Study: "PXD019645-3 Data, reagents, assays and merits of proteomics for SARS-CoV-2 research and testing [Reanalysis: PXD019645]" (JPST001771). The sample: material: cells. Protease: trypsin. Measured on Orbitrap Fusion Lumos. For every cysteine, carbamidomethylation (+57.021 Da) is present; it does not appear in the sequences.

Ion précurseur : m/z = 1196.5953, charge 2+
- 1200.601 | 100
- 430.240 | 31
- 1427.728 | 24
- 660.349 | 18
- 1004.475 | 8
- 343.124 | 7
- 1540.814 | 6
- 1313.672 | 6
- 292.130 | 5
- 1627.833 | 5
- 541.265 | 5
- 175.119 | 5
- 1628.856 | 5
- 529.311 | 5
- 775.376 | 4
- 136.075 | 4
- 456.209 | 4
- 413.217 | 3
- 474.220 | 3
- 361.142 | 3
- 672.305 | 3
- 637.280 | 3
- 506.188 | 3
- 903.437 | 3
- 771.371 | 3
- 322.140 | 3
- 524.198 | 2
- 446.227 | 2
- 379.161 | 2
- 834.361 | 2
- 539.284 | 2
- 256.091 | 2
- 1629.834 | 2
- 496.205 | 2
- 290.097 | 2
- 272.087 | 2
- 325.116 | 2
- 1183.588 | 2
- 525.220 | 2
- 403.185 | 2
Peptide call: LSDSAYQSINIPVTQDMVPSAR 99%
Modified residues: none
Matched intensity: 88%
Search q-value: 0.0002
Precursor neutral mass: 2391.176 Da
Stretches of unproven order: L1-S4, P12-V13, P19-A21
Peak identities:
175.119  y1 +R
430.240  y4 +PSA
529.311  y5 +V
660.349  y6 +M
775.376  y7 +D
903.437  y8 +Q
1004.475  y9 +T
1200.601  y11 +PV
1313.672  y12 +I
1427.728  y13 +N
1540.814  y14 +I
1627.833  y15 +S
403.185  b4
474.220  b5 +A
637.280  b6 +Y
413.217  y4-NH3
1183.588  y11-NH3
456.209  b5-H2O
834.361  b8-H2O
272.087  SDS-H2O internal
290.097  SDS internal
292.130  YQ internal
322.140  SAY internal
379.161  YQS internal
541.265  PVTQD internal
672.305  PVTQDM internal
136.075  imm Y